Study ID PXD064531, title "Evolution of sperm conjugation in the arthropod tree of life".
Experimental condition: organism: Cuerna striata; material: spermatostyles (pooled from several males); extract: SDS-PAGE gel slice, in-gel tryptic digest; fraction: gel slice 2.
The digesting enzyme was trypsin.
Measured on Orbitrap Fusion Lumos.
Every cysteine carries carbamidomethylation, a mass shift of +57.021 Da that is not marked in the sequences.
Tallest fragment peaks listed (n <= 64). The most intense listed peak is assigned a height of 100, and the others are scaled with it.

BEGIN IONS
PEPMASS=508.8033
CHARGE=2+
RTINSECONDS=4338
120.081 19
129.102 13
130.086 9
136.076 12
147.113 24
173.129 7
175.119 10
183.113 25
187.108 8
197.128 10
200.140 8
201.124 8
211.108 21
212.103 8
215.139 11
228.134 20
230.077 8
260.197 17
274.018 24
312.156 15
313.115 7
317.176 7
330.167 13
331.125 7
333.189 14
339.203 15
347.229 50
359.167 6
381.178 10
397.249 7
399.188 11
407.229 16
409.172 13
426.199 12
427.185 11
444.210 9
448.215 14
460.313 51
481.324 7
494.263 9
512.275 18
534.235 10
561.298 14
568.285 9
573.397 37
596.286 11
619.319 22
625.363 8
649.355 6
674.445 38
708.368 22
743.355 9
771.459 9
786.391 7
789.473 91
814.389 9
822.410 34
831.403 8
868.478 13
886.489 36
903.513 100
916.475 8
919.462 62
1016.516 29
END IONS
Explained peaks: 147.11: y1 +K | 260.20: y2 +L | 347.23: y3 +S | 460.31: y4 +L | 573.40: y5 +I | 674.45: y6 +T | 789.47: y7 +D | 903.51: y8 +N | 228.13: b2 +LN | 444.21: b4 +DT | 129.10: y1-H2O | 130.09: y1-NH3 | 771.46: y7-H2O | 886.49: y8-NH3 | 211.11: b2-NH3 | 426.20: b4-H2O | 427.19: b4-NH3 | 200.14: a2 | 173.13: int. LS-CO | 183.11: int. LS-H2O | 197.13: int. TI-H2O | 201.12: int. LS | 215.14: int. TI | 230.08: int. ND | 312.16: int. DTI-H2O | 313.12: int. NDT-H2O | 330.17: int. DTI | 331.13: int. NDT
ID: LNDTILSLK
Conf.: firm
Bond coverage: 8 of 8
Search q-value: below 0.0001
Protein: Cilia- and flagella-associated protein 263 (g.17881, A0A1B6ELY9)
Order taken from the database: none